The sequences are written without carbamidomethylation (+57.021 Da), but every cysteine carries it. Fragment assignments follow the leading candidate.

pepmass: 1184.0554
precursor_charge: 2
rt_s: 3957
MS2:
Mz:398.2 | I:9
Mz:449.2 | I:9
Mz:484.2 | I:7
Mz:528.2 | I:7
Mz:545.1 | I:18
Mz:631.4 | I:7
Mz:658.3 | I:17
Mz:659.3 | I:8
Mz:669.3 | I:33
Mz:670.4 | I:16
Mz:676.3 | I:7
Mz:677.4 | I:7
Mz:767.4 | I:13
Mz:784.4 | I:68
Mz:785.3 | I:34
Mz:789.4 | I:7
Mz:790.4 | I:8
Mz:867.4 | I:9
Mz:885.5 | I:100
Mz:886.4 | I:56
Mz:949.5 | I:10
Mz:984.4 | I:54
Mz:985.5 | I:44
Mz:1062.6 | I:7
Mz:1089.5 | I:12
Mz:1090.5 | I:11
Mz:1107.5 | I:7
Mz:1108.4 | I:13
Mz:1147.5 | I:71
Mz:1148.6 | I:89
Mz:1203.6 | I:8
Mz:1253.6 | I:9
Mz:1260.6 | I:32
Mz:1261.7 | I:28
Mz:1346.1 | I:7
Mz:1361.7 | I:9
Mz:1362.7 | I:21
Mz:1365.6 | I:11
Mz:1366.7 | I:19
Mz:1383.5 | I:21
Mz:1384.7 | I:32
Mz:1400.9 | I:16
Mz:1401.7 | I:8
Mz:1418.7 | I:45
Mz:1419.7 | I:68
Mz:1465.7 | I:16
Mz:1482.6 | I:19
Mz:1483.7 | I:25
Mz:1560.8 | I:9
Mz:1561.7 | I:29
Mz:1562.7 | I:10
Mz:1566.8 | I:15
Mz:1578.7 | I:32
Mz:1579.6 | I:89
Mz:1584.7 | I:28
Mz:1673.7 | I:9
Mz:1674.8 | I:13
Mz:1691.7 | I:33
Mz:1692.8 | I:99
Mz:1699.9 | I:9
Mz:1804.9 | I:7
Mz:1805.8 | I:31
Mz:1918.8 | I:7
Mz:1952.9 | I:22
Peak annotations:
449.2,y5+
669.3,y7+
784.4,y8+
885.5,y9+
984.4,y10+
1147.5,y11+
1260.6,y12+
1361.7,y13+
1418.7,y14+
1578.7,y15+
1691.7,y16+
1804.9,y17+
676.3,b7+
789.4,b8+
949.5,b9+
1107.5,b11+
1383.5,b13+
1482.6,b14+
1918.8,b18+
767.4,y8-NH3+
867.4,y9-H2O+
1560.8,y15-H2O+
1561.7,y15-NH3+
1673.7,y16-H2O+
1674.8,y16-NH3+
398.2,b5-H2O+
658.3,b7-H2O+
1089.5,b11-H2O+
1365.6,b13-H2O+
659.3,b7-H2O+ 13C
670.4,y7+ 13C
785.3,y8+ 13C
886.4,y9+ 13C
1090.5,b11-H2O+ 13C
1261.7,y12+ 13C
1562.7,y15-NH3+ 13C
Assignment: SAGEAFIICGTLYVTN(+0.98)GYSGGTK (fairly high)
Chemical formula: C104H159N25O36S
Calculated monoisotopic mass: 2366.1100 Da
Intensity explained: 54%
Cleavages seen: 12 of 22
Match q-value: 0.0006
Neutral mass: 2366.096 Da
Order not fixed by the main ion series: S1-F6, G17-Y18, S19-K23

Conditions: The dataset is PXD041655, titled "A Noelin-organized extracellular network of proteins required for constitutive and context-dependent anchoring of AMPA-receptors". The study covers Mus musculus and Rattus norvegicus. Recorded for this sample: method: Orbitrap Elite, nanoLC-MS/MS, CID top-10, positive; genotype: wild type; treatment: affinity purification with anti-His-tag antibody. Protein digestion was performed with trypsin. Acquired with CID fragmentation. Fragment tolerance: 0.5 m/z.